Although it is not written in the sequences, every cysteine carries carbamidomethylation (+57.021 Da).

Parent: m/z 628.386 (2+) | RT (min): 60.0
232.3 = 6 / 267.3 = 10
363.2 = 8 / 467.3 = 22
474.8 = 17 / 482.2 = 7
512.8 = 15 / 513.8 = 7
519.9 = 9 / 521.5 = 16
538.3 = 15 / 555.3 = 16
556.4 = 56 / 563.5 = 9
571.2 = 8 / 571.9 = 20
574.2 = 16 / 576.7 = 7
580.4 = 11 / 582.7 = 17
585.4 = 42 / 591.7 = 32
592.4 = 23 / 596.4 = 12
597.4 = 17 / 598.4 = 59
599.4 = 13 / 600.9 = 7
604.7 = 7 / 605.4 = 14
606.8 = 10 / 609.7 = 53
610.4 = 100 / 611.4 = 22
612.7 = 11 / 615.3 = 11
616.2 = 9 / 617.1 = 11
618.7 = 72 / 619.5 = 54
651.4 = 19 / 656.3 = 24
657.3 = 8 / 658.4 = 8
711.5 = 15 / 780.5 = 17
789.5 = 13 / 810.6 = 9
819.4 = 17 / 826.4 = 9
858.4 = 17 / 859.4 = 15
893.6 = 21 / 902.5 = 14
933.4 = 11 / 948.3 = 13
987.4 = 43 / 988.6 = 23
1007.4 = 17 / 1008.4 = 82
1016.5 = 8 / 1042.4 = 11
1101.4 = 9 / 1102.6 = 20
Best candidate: LK[Label:13C(6)]DLEALLNSK[Label:13C(6)]
Confidence: 99%
Next best: none found
PTMs: a heavy SILAC label on K2 and a heavy SILAC label on K11
Calculated monoisotopic mass: 1254.7586 Da
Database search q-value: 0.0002
Ions assigned: b3 (363.2) | y4 (467.3) | y10^2+ (571.9) | y5 (580.4) | b5 (605.4) | prec-H2O^2+ (619.5) | y6 (651.4) | b6-H2O (658.4) | y7 (780.5) | b7 (789.5) | y8 (893.6) | b8 (902.5) | y9 (1008.4) | b9 (1016.5)

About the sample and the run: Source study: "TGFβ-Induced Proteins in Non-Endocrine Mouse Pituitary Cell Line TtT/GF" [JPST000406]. Source species: Mus musculus. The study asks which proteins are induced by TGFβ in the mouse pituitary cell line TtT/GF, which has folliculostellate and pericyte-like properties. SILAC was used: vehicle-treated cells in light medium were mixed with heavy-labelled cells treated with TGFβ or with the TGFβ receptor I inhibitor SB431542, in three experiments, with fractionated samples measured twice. Experimental condition: strain: TtT/GF; material: cultured cells; silac mix: vehicle (light) and SB431542 TGFβ receptor I inhibitor (heavy); fraction: fraction 11. Digestion enzyme: trypsin. Spectra from LTQ Orbitrap. Fragment tolerance: 0.5 m/z.